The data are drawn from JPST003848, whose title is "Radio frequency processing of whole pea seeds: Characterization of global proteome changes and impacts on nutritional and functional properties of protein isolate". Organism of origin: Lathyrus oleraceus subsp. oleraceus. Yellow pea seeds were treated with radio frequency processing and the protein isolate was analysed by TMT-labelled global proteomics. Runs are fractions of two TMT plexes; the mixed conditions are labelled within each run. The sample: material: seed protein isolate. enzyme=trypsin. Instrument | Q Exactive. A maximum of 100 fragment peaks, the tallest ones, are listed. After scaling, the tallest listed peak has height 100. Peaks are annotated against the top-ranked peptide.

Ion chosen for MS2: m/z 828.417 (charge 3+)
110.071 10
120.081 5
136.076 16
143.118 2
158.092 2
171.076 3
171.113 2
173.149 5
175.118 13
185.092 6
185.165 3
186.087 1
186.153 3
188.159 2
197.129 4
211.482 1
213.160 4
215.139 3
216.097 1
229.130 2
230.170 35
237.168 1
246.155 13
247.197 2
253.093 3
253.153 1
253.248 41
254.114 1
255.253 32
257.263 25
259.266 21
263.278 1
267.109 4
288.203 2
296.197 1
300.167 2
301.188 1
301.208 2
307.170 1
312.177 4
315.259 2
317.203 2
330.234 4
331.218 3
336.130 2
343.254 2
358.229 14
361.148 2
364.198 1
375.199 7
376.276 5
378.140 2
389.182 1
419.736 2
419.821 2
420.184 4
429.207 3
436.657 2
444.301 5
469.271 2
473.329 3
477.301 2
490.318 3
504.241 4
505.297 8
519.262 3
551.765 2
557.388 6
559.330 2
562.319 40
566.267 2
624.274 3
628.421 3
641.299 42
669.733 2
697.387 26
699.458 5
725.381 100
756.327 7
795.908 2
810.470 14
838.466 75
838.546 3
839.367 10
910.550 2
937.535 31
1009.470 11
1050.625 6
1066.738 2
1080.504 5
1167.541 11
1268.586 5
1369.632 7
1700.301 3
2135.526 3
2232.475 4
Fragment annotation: {"175.118": "y1", "246.155": "y2", "375.199": "y3", "504.241": "y4", "641.299": "y5", "756.327": "y6", "358.229": "b1", "505.297": "b2", "562.319": "b3", "725.381": "b4", "838.466": "b5", "937.535": "b6", "1050.625": "b7", "158.092": "y1-NH3", "229.130": "y2-NH3", "624.274": "y5-NH3", "839.367": "y7-CH4SO", "1009.470": "y9-CH4SO", "1080.504": "y10-CH4SO", "1167.541": "y11-CH4SO", "1268.586": "y12-CH4SO", "1369.632": "y13-CH4SO", "330.234": "a1", "477.301": "a2", "697.387": "a4", "810.470": "a5", "143.118": "GI-CO internal", "171.113": "GI internal", "185.165": "IV-CO internal", "197.129": "LT-H2O internal", "213.160": "IV internal", "215.139": "LT internal", "216.097": "SAG internal", "253.093": "DH internal", "267.109": "HE internal", "389.182": "AGIM(ox) internal", "110.071": "imm H", "120.081": "imm F", "136.076": "imm Y", "230.170": "tag ion"}
Best hit: (tmt)-QFGYIVLTTSAGIM(ox)DHEEAR
How sure: very strong, 99%
Theoretical neutral mass: 2482.2365 Da | Explained intensity: 69% | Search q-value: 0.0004